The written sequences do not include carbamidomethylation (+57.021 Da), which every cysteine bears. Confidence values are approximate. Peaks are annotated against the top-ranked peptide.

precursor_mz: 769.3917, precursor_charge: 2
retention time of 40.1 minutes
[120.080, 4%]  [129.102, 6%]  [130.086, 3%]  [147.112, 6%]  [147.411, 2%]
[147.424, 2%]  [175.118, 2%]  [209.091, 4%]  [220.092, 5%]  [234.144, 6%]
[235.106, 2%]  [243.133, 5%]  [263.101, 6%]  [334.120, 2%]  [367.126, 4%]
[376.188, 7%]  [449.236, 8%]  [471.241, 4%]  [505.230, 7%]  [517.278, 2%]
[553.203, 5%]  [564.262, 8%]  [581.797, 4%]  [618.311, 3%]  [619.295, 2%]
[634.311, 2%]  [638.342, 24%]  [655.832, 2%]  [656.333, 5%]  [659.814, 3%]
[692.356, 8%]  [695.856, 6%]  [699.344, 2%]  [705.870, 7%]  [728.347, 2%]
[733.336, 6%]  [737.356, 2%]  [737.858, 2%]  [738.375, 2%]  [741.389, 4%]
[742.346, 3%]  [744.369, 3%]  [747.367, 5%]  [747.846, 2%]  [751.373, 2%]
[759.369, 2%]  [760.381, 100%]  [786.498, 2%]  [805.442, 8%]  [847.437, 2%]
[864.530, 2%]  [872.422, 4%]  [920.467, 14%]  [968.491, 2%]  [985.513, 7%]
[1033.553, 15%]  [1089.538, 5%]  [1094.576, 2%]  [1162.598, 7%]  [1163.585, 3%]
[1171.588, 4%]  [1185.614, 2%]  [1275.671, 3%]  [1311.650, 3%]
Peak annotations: y1 147.11 | y2 234.14 | y4 449.24 | y5 564.26 | y6 692.36 | y7 805.44 | y8 920.47 | y9 1033.55 | y9++ 517.28 | y10 1162.60 | y10++ 581.80 | y11 1275.67 | y11++ 638.34 | y12++ 695.86 | b2 263.10 | b3 376.19 | b4 505.23 | b5 618.31 | b6 733.34 | b9 1089.54 | y1-H2O 129.10 | y1-NH3 130.09 | a2 235.11 | p-H2O++ 760.38 | internal LE 243.13 | internal DLEL 471.24 | imm(F) 120.08
Candidate: FDLELDLKDSQSK
Estimated confidence: firm
Elemental formula: C67H108N16O25 | Mass error: +1.1 ppm | Matched intensity: 71% | Cleavages seen: 11 of 12 | Precursor neutral mass: 1536.769 Da | Order not shown by the fragments: S10-Q11

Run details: Experimental condition: run type: standard. Fragmentation | HCD. Source: synthetic peptides.